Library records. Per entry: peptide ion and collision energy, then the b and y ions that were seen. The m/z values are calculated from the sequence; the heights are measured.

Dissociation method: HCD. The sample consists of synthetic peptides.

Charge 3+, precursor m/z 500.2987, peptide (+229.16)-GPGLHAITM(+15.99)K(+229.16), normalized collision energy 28
312.683 8 y(3)++
346.208 72 b(5)++
369.225 2 y(4)++
376.276 10 y(1)
381.727 100 b(6)++
404.744 3 y(5)++
438.269 29 b(7)++
441.266 3 b(3)
473.273 7 y(6)++
488.793 12 b(8)++
523.311 11 y(2)
554.350 27 b(4)
562.310 2 b(9)++
624.359 34 y(3)
691.409 7 b(5)
737.443 13 y(4)
762.446 2 b(6)
808.480 8 y(5)

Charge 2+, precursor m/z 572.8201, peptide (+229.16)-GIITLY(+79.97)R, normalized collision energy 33
175.119 100 y(1)
287.192 33 b(1)
400.276 56 b(2)
418.149 9 y(2)
513.360 62 b(3)
531.233 11 y(3)
614.407 70 b(4)
632.280 35 y(4)
727.492 59 b(5)
745.364 34 y(5)
858.448 12 y(6)
970.521 35 b(6)

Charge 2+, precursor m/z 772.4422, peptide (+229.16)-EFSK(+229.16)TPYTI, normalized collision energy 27
233.150 6 y(2)
359.213 27 b(1)
475.789 15 b(4)++
476.289 3 y(6)++
493.266 17 y(4)
506.281 10 b(2)
526.313 51 b(5)++
574.839 2 b(6)++
593.313 5 b(3)
594.313 7 y(5)
656.371 97 b(7)++
706.895 100 b(8)++
950.571 5 b(4)
951.571 6 y(6)
1038.603 8 y(7)
1051.619 16 b(5)
1185.672 10 y(8)

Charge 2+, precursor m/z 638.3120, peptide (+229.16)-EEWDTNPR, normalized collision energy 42
175.119 20 y(1)
272.172 43 y(2)
359.213 32 b(1)
487.262 100 y(4)
488.255 55 b(2)
602.289 9 y(5)
674.335 15 b(3)
788.369 16 y(6)
789.362 80 b(4)
890.409 20 b(5)
1004.452 14 b(6)

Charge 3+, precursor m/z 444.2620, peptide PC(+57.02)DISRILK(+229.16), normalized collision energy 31
258.091 4 b(2)
365.171 2 b(6)++
373.118 3 b(3)
376.276 8 y(1)
423.292 5 y(5)++
479.834 18 y(6)++
489.360 6 y(2)
537.348 38 y(7)++
602.444 3 y(3)
617.363 100 y(8)++

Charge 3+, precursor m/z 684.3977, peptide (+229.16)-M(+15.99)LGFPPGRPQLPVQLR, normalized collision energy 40
175.119 77 y(1)
288.203 8 y(2)
306.695 2 y(5)++
377.206 9 b(1)
416.262 4 y(3)
475.793 4 y(8)++
490.290 3 b(2)
515.330 3 y(4)
547.311 15 b(3)
551.307 3 b(8)++
553.843 5 y(9)++
582.354 2 y(10)++
612.383 45 y(5)
630.880 11 y(11)++
663.863 3 b(10)++
679.407 45 y(12)++
694.380 20 b(4)
720.405 5 b(11)++
725.467 14 y(6)
752.941 8 y(13)++
781.452 41 y(14)++
837.994 26 y(15)++
853.525 10 y(7)
882.495 7 b(14)++
950.578 100 y(8)
1260.754 2 y(11)
1357.806 3 y(12)